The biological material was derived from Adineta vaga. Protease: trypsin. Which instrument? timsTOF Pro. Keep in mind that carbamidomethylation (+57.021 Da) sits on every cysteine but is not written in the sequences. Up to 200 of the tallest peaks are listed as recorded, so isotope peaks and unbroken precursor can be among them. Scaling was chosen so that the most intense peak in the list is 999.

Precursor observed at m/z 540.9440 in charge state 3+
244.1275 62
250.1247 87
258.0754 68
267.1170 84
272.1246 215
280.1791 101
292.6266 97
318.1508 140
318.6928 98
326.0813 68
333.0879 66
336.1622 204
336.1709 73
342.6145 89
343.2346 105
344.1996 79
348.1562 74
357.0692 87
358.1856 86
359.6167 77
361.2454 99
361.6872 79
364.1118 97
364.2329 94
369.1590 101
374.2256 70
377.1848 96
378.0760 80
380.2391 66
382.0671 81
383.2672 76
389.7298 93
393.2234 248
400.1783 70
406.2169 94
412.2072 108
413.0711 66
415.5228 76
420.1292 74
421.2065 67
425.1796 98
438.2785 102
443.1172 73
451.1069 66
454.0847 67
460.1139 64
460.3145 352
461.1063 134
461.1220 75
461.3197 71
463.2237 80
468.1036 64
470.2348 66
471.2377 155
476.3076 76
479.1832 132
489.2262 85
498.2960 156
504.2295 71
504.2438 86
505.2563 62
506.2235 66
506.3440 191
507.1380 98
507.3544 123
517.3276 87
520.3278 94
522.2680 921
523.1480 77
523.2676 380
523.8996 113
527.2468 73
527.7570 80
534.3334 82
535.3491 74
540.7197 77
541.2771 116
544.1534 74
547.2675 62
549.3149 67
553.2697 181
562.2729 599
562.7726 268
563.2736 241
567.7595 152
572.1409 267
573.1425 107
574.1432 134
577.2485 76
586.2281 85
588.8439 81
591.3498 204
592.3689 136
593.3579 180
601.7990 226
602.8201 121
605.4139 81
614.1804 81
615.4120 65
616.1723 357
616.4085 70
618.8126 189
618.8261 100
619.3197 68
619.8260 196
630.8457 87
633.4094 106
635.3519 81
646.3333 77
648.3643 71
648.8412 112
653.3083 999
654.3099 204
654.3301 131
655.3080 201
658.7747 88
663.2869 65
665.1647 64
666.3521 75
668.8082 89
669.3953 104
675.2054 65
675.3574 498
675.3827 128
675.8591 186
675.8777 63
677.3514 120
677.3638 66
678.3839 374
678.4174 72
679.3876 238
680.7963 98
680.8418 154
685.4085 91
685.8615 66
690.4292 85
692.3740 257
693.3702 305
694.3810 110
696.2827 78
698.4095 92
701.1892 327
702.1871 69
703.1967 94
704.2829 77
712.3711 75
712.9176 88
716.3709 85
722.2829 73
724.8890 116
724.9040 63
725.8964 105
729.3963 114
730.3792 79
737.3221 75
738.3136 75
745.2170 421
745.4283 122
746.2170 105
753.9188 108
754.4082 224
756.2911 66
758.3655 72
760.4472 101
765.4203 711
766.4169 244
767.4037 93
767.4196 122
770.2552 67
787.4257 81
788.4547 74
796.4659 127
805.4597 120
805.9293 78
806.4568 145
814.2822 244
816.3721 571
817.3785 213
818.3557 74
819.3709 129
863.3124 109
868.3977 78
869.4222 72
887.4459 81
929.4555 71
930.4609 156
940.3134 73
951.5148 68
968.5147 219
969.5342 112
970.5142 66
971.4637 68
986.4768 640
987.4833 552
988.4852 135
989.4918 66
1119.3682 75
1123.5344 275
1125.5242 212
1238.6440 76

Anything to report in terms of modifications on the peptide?
No modifications to list.

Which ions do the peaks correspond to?
244.1275 a3 | 272.1246 b3 | 318.1508 y5-H2O 2+ | 348.1562 int. EAF | 364.2329 int. ILH | 383.2672 int. GVIL | 393.2234 y3 | 400.1783 y6-NH3 2+ | 471.2377 int. HGLY | 498.2960 b5 | 522.2680 y4 | 523.2676 y4 isotope | 553.2697 y9-H2O 2+ | 562.2729 y9 2+ | 562.7726 y9 2+ isotope | 563.2736 y9 2+ 2nd isotope | 618.8126 y10 2+ | 619.3197 y10 2+ isotope | 635.3519 b6 | 653.3083 y5 | 654.3099 y5 isotope | 666.3521 y11-H2O 2+ | 675.3574 y11 2+ | 675.8591 y11 2+ isotope | 692.3740 b7 | 716.3709 y12-NH3 2+ | 724.8890 y12 2+ | 805.4597 b8 | 816.3721 y6 | 817.3785 y6 isotope | 929.4555 y7 | 968.5147 b9 | 986.4768 y8 | 987.4833 y8 isotope | 988.4852 y8 2nd isotope | 989.4918 y8 3rd isotope | 1123.5344 y9

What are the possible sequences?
{"DGVILHGLYMEAFR": 0.99}

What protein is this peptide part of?
AAA+ ATPase domain-containing protein (EDS130_LOCUS22716, A0A814KBN1, Adineta ricciae), residues 4042 to 4055 (not unique: other genes encoding it, 10).

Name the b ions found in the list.
b3, b5, b6, b7, b8 and b9.